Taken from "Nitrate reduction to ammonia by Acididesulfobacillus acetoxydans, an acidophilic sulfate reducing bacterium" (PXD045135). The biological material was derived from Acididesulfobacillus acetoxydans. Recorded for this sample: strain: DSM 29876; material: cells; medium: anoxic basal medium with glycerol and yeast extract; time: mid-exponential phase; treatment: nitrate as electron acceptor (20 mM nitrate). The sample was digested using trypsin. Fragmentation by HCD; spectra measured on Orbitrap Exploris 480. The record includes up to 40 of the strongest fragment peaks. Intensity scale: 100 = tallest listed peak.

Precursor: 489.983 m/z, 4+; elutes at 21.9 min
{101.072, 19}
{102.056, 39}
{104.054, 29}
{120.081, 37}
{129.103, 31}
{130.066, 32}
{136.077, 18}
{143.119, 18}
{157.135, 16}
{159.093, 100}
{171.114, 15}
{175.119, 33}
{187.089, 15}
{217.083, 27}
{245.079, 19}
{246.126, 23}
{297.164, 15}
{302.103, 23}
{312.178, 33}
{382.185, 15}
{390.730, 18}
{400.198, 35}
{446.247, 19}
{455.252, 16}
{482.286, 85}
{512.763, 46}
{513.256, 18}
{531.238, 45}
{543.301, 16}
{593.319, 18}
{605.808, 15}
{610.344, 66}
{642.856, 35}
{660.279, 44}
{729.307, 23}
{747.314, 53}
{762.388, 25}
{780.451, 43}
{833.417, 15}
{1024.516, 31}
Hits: {"ERNMESWDEGLQGIHR": "99%"}
Elemental formula: C81H125N27O28S
Organism: Acididesulfobacillus acetoxydans
Explained peaks: 159.093 imm W, 482.286 y4+, 610.344 y5+, 747.314 b6+, 512.763 y9++, 531.238 b4+, 660.279 b5+, 780.451 y7+, 102.056 a1+, 400.198 b3+, 312.178 y2+, 175.119 y1+, 1024.516 y9+, 104.054 imm M, 217.083 internal ES, 729.307 b6-H2O+, 446.247 y8-H2O++, 101.072 imm Q, 245.079 internal DE, 143.119 internal GL-CO, 593.319 y5-NH3+, 390.730 y7++, 455.252 y8++, 605.808 y10++, 297.164 y5-NH3++, 382.185 b3-H2O+, 171.114 internal GL